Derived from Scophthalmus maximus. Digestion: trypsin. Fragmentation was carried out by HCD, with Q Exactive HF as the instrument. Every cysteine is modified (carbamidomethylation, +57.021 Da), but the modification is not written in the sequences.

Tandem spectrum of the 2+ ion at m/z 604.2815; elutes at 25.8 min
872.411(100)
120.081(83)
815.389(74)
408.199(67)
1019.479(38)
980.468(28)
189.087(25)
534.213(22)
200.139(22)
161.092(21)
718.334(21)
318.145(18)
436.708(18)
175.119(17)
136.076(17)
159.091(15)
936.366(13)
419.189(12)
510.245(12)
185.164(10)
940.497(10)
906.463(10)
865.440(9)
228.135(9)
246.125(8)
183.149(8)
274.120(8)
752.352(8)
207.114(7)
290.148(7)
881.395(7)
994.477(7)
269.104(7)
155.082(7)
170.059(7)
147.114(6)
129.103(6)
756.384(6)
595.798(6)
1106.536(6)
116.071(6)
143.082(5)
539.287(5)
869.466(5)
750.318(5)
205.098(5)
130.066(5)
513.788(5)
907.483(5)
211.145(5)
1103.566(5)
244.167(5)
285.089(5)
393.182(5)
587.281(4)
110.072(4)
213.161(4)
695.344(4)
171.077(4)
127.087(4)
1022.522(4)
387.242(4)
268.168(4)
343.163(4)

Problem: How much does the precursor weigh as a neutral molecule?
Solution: 1206.548 Da, calculated as (m/z − 1.00728) × 2.

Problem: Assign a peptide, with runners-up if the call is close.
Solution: TSFGPLADEDR (confidence 99%)

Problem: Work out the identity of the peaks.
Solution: 120.081 (Imm-F) | 127.087 (int(GP-CO)) | 155.082 (int(GP)) | 161.092 (a2) | 171.077 (b2-H2O) | 175.119 (y1) | 183.149 (int(PL-CO)) | 189.087 (b2) | 205.098 (int(FG)) | 211.145 (int(PL)) | 290.148 (y2) | 318.145 (b3-H2O) | 408.199 (y7^2+) | 419.189 (y3) | 436.708 (y8^2+) | 510.245 (y9^2+) | 534.213 (y4) | 718.334 (y6) | 815.389 (y7) | 872.411 (y8) | 1019.479 (y9)

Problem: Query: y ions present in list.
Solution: y1, y2, y3, y4, y6, y7, y8 and y9.

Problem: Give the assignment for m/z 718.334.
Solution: Assignment for m/z 718.334: y6, i.e. the last 6 residues (LADEDR), charge 1+.

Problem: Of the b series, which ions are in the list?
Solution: b2.